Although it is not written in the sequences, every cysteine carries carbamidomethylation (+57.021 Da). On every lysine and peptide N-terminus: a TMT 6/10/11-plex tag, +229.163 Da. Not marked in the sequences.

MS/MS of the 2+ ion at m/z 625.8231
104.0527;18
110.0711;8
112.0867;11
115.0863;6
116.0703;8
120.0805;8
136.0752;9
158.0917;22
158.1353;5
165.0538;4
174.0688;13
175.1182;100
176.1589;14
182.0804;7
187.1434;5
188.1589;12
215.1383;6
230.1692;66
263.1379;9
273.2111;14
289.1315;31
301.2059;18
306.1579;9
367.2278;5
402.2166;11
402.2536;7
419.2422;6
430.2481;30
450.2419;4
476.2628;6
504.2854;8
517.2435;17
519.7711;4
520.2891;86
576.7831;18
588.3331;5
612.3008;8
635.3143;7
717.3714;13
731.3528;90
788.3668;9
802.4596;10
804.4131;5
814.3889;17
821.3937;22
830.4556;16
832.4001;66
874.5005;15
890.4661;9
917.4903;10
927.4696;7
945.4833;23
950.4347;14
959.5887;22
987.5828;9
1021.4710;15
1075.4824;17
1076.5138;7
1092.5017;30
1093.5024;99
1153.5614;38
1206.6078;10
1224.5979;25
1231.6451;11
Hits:
- AEWDTIMR (very strong)
Formula: C52[13C]4H88N13[15N]O16S
Precursor error: -0.9 ppm
Bond coverage: 7 of 7
From protein: UspA domain-containing protein (NEMVEDRAFT_v1g114289, A7SDJ5)
Protein's organism: Nematostella vectensis
Neutral mass: 1249.632 Da
Order not shown by the fragments: none
Assignments: imm. M = 104.0527, imm. R-NH3 = 112.0867, y1-NH3+ = 158.0917, y1+ = 175.1182, internal TI-CO = 187.1434, internal TI = 215.1383, tag ion = 230.1692, a1+ = 273.2111, y2-NH3+ = 289.1315, b1+ = 301.2059, y2+ = 306.1579, y3-NH3+ = 402.2166, a2+ = 402.2536, y3+ = 419.2422, b2+ = 430.2481, y4+ = 520.2891, a3+ = 588.3331, y5+ = 635.3143, b4+ = 731.3528, b5-H2O+ = 814.3889, y6+ = 821.3937, b5+ = 832.4001, a6+ = 917.4903, b6-H2O+ = 927.4696, b6+ = 945.4833, y7+ = 950.4347, b7+ = 1076.5138

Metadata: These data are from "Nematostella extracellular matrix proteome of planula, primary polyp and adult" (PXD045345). Source species: Nematostella vectensis. Conditions of this sample: material: decellularized mesoglea (extracellular matrix). Cleavage enzyme: trypsin. Note that the instrument was Q Exactive.